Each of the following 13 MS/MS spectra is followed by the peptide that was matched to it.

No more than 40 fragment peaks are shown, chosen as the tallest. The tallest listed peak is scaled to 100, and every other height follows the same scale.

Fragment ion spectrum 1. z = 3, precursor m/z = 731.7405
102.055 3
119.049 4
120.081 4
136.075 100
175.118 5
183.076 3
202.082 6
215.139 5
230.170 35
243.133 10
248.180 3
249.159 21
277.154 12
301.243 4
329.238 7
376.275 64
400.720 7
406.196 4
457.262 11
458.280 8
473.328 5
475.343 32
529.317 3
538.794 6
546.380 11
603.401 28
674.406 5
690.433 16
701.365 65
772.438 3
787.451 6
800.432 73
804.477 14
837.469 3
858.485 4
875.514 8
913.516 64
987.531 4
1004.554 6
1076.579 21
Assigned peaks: 102.06 (immonium E), 136.08 (immonium Y), 202.08 (NS internal), 215.14 (IE-CO internal), 230.17 (whole tag), 243.13 (IE internal), 249.16 (IY-CO internal), 277.15 (IY internal), 301.24 (a1), 329.24 (b1), 376.28 (y1), 406.20 (YIE internal), 458.28 (b2), 475.34 (y2), 529.32 (b3), 546.38 (y3), 603.40 (y4), 690.43 (y5), 701.37 (b5), 772.44 (a6), 787.45 (y6-NH3), 800.43 (b6), 804.48 (y6), 858.49 (y7-NH3), 875.51 (y7), 913.52 (b7), 987.53 (y8-NH3), 1004.55 (y8), 1076.58 (b8)
Peptide: (tmt)-VEAGDVIYIEANSGAVK(tmt)
Match probability: 99%
Error: -4.5 ppm

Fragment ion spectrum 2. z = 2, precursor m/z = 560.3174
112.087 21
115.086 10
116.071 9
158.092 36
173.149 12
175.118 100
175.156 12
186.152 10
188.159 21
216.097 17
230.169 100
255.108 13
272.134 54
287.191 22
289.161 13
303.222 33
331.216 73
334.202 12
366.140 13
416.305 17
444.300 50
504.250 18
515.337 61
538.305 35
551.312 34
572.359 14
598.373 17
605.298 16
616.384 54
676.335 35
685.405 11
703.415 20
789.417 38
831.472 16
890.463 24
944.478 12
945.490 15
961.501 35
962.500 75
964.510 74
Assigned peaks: 112.09 (immonium R-NH3), 158.09 (y1-NH3), 175.12 (y1), 216.10 (SQ internal), 230.17 (whole tag), 272.13 (y2-NH3), 289.16 (y2), 303.22 (a1), 331.22 (b1), 416.31 (a2), 444.30 (b2), 504.25 (y4), 515.34 (b3), 551.31 (prec-H2O++), 598.37 (b4-H2O), 605.30 (y5), 616.38 (b4), 676.34 (y6), 685.41 (b5-H2O), 703.42 (b5), 789.42 (y7), 831.47 (b6)
Peptide: (tmt)-TIATSQNR
Match probability: 99%
Error: -4.0 ppm

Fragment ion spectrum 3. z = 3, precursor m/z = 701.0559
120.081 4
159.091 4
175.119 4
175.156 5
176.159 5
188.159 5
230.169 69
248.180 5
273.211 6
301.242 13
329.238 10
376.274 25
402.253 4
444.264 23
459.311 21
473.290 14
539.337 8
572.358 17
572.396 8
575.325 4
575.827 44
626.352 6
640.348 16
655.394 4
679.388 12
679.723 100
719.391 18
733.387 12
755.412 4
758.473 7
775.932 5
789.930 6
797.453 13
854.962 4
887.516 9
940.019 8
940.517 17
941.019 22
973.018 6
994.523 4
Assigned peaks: 159.09 (immonium W), 230.17 (whole tag), 301.24 (a1), 329.24 (b1), 376.27 (y1), 444.26 (b2), 459.31 (y2-CH4SO), 572.40 (y3-CH4SO), 575.83 (b6++), 640.35 (b7++), 679.72 (prec-CH4SO+++), 733.39 (b8++), 758.47 (y4-CH4SO), 789.93 (b9++), 887.52 (y5-CH4SO)
Peptide: (tmt)-VDYK(tmt)ADEWLM(ox)K(tmt)
Match probability: 99%
Error: -3.6 ppm

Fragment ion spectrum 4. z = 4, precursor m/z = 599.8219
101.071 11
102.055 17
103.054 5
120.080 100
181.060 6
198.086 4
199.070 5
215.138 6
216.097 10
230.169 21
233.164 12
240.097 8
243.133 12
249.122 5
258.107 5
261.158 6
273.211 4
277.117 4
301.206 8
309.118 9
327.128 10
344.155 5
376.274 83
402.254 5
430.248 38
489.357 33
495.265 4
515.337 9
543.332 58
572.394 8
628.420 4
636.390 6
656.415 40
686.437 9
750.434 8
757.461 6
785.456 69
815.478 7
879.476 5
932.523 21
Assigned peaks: 101.07 (immonium Q), 102.06 (immonium E), 120.08 (immonium F), 198.09 (SQ-H2O internal), 215.14 (EL-CO internal), 216.10 (SQ internal), 230.17 (whole tag), 233.16 (FL-CO internal), 240.10 (QE-H2O internal), 243.13 (EL internal), 249.12 (EF-CO internal), 258.11 (QE internal), 261.16 (FL internal), 273.21 (a1), 277.12 (EF internal), 301.21 (b1), 344.16 (SQQ internal), 376.27 (y1), 402.25 (a2), 430.25 (b2), 489.36 (y2), 495.27 (y6-H2O++), 515.34 (a3), 543.33 (b3), 572.39 (y3-CH4SO), 628.42 (a4), 636.39 (y3), 656.42 (b4), 686.44 (y4-CH4SO), 750.43 (y4), 757.46 (a5), 785.46 (b5), 815.48 (y5-CH4SO), 879.48 (y5), 932.52 (b6)
Peptide: (tmt)-AELLEFLESQQENM(ox)IK(tmt)
Match probability: 99%
Error: -5.2 ppm

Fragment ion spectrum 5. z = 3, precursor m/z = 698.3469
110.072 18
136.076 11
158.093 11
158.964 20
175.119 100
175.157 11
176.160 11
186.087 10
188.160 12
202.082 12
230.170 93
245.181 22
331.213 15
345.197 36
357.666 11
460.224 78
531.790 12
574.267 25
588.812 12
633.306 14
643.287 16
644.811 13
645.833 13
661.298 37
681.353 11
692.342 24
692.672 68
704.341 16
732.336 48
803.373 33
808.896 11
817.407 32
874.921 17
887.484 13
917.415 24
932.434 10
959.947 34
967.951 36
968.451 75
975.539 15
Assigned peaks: 158.09 (y1-NH3), 175.12 (y1), 186.09 (AN internal), 202.08 (NS internal), 230.17 (whole tag), 331.21 (y3++), 345.20 (b1), 460.22 (b2), 531.79 (y7++), 574.27 (b3), 588.81 (y8++), 633.31 (a4), 643.29 (b4-H2O), 645.83 (y9++), 661.30 (b4), 681.35 (y10++), 692.34 (prec-H2O+++), 692.67 (prec-NH3+++), 704.34 (a5), 732.34 (b5), 803.37 (b6), 808.90 (y13-NH3++), 817.41 (y13++), 874.92 (y14++), 887.48 (y5-NH3), 917.42 (b7), 975.54 (y6)
Peptide: (tmt)-DDNSAANNSANEK(tmt)ER
Match probability: 99%
Error: +0.1 ppm

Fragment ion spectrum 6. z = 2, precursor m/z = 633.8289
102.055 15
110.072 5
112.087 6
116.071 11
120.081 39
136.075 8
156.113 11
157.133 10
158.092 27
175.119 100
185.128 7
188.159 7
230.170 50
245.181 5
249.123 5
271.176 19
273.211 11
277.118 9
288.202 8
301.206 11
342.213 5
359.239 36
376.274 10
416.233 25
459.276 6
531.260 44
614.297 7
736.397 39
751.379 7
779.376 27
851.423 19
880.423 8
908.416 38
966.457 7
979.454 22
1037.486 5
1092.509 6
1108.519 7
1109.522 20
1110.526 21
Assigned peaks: 102.06 (immonium E), 112.09 (immonium R-NH3), 120.08 (immonium F), 157.13 (AL-CO internal), 158.09 (y1-NH3), 175.12 (y1), 185.13 (AL internal), 230.17 (whole tag), 249.12 (TF internal), 271.18 (y2-NH3), 273.21 (a1), 277.12 (FE internal), 288.20 (y2), 301.21 (b1), 342.21 (y3-NH3), 359.24 (y3), 416.23 (b2), 531.26 (b3), 614.30 (b4-H2O), 736.40 (y6), 751.38 (a5), 779.38 (b5), 851.42 (y7), 880.42 (a6), 908.42 (b6), 966.46 (y8), 979.45 (b7)
Peptide: (tmt)-ADDTFEALR
Match probability: 99%
Error: -1.8 ppm

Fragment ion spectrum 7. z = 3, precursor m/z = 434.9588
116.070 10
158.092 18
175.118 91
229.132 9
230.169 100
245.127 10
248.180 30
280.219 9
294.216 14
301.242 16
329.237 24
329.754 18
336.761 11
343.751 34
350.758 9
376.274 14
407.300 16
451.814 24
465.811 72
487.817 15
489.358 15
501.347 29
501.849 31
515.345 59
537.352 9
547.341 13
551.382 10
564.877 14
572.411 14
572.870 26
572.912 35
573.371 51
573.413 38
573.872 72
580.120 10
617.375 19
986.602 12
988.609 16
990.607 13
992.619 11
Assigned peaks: 158.09 (y1-NH3), 175.12 (y1), 230.17 (whole tag), 301.24 (a1), 329.24 (b1), 343.75 (b2++), 465.81 (b4++), 487.82 (y6++), 515.35 (b5++), 564.88 (b6++), 617.38 (y5)
Peptide: (tmt)-VK(tmt)PFVVR
Match probability: 98%
Error: -3.3 ppm

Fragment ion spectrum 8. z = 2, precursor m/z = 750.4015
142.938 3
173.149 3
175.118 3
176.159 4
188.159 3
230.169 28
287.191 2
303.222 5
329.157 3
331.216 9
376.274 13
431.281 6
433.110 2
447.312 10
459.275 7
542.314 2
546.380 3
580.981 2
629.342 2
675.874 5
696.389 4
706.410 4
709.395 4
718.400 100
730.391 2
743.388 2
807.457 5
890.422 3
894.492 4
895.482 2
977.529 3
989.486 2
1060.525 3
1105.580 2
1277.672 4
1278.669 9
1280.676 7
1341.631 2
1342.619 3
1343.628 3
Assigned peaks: 230.17 (whole tag), 303.22 (a1), 331.22 (b1), 376.27 (y1), 431.28 (a2), 447.31 (y2), 459.28 (b2), 542.31 (b3-CH4SO), 546.38 (y3), 629.34 (b4-CH4SO), 706.41 (y4), 718.40 (prec-CH4SO++), 730.39 (b5-CH4SO), 807.46 (y5), 890.42 (b6-CH4SO), 894.49 (y6), 977.53 (y7-CH4SO), 989.49 (b7-CH4SO), 1060.53 (b8-CH4SO), 1105.58 (y8-CH4SO)
Peptide: (tmt)-TQM(ox)STC(cam)VAK(tmt)
Match probability: 99%
Error: -0.3 ppm

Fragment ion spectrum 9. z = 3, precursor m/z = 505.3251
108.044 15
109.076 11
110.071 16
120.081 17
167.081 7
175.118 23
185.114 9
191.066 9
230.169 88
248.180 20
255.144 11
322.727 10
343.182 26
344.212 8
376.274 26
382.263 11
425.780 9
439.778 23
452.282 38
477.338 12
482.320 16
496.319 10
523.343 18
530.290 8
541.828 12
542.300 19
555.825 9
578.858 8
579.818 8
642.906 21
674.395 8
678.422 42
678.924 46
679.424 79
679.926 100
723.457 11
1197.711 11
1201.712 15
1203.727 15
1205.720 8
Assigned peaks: 120.08 (immonium F), 230.17 (whole tag), 322.73 (b2++), 376.27 (y1), 439.78 (b4++), 496.32 (b5++), 523.34 (y2), 723.46 (y4)
Peptide: (tmt)-GK(tmt)FSLFK(tmt)
Match probability: 90%
Error: -6.7 ppm

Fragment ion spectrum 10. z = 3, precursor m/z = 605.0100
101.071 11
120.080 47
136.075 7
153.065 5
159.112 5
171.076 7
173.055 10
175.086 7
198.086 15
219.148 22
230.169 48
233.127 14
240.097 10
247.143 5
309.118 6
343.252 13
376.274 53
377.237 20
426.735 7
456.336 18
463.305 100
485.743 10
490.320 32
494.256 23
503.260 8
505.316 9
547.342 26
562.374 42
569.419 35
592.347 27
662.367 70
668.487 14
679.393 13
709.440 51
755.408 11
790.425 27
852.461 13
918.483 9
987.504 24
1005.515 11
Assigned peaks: 101.07 (immonium Q), 120.08 (immonium F), 173.06 (GD internal), 219.15 (VF-CO internal), 230.17 (whole tag), 247.14 (VF internal), 376.27 (y1), 377.24 (b1), 463.31 (y2), 490.32 (b2), 547.34 (b3), 562.37 (y3), 662.37 (b4), 709.44 (y4), 790.43 (b5), 918.48 (b6), 987.50 (b7-H2O), 1005.52 (b7)
Peptide: (tmt)-FLGDQQSVFVSK(tmt)
Match probability: 99%
Error: -5.8 ppm

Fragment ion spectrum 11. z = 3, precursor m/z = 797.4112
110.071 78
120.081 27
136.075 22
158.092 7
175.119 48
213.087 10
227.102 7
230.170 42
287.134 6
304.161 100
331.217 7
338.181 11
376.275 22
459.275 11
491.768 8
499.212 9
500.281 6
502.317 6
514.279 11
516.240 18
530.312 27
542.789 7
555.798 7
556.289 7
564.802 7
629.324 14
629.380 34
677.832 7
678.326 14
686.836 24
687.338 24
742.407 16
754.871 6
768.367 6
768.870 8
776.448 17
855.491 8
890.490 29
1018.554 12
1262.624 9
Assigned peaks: 110.07 (immonium H), 120.08 (immonium F), 136.08 (immonium Y), 158.09 (y1-NH3), 175.12 (y1), 213.09 (PD internal), 230.17 (whole tag), 287.13 (y2-NH3), 304.16 (y2), 331.22 (b1), 459.28 (b2), 499.21 (y4-NH3), 502.32 (a3), 514.28 (b7++), 516.24 (y4), 530.31 (b3), 555.80 (b8-H2O++), 556.29 (b8-NH3++), 564.80 (b8++), 629.32 (y5), 629.38 (b4), 677.83 (b10-H2O++), 678.33 (b10-NH3++), 686.84 (b10++), 687.34 (y17+++), 742.41 (y6), 768.37 (b11++), 768.87 (b11++ isotope), 776.45 (b5), 855.49 (y7), 890.49 (b6), 1018.55 (y8), 1262.62 (y10)
Peptide: (tmt)-TQAVFNHTEDYILLPDER
Match probability: 99%
Error: +0.0 ppm

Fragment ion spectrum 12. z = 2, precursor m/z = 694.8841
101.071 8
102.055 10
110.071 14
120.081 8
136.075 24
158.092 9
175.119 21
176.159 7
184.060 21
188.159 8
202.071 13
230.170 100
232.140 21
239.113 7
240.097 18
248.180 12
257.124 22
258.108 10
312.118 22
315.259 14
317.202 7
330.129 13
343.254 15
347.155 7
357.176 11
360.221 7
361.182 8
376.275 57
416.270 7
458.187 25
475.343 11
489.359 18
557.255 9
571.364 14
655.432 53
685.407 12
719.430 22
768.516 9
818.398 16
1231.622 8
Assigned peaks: 102.06 (immonium E), 158.09 (y1-NH3), 175.12 (y1), 230.17 (whole tag), 232.14 (y2), 315.26 (a1), 343.25 (b1), 361.18 (y3), 571.36 (b3), 685.41 (b4), 818.40 (y7)
Peptide: (tmt)-IIDNITEEGR
Match probability: 90%
Error: +1.9 ppm

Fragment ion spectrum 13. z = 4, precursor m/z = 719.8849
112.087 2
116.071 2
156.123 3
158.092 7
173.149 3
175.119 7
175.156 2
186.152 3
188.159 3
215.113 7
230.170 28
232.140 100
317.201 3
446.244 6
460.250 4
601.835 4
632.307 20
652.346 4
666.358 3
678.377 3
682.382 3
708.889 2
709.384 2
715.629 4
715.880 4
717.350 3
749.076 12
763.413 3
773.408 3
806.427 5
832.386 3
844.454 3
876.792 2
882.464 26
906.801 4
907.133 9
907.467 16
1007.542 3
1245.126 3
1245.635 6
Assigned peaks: 112.09 (immonium R-NH3), 158.09 (y1-NH3), 175.12 (y1), 215.11 (y2-NH3), 230.17 (whole tag), 232.14 (y2), 317.20 (b1), 446.24 (b2), 460.25 (y4), 601.84 (y9++), 632.31 (b4), 652.35 (b8++), 666.36 (y10++), 682.38 (y14+++), 708.89 (b9++), 709.38 (b9++ isotope), 715.63 (prec-NH3++++), 715.88 (prec-NH3++++ isotope), 717.35 (y7), 749.08 (y16+++), 763.41 (b15+++), 773.41 (b10++), 806.43 (b16+++), 832.39 (b6), 882.46 (b18+++)
Peptide: (tmt)-SEADAEK(tmt)NLEEK(tmt)QGAEIDGR
Match probability: 99%
Error: -0.9 ppm

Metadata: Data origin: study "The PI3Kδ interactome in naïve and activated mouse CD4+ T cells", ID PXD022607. Material from Mus musculus was analysed. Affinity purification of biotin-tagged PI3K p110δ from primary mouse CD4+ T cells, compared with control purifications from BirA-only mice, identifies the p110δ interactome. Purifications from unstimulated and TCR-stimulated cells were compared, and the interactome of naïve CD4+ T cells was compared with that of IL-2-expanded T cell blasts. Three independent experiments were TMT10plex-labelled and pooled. The sample: material: CD4+ T cell blasts; extract: streptavidin affinity purification; mixed: p110δ-AviTag vs control pull-down, unstimulated vs TCR-stimulated. Digestion enzyme: trypsin. Spectra were acquired by HCD fragmentation; the instrument was Q Exactive Plus.